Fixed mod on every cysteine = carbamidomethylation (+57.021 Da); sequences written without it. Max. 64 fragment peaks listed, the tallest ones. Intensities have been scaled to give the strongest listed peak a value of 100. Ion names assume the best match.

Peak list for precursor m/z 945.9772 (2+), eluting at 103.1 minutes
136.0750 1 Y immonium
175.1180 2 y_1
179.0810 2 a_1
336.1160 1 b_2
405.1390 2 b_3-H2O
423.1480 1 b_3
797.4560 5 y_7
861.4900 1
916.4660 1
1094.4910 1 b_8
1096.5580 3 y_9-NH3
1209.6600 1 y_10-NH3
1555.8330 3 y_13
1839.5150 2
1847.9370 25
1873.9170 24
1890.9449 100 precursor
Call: (+43.01)-YESLELCRPVLQQGR
Chance of being right: 40%

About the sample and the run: The sample derives from Rattus norvegicus. NGF-differentiated PC12 cells were lysed in 8 M urea, reduced, alkylated and digested with trypsin/Lys-C; phosphopeptides were enriched with TiO2. Nano-LC on a PepMap C18 column, 180 min gradient, Q Exactive, label-free quantification. Cleavage enzyme: trypsin. Spectra from Q Exactive.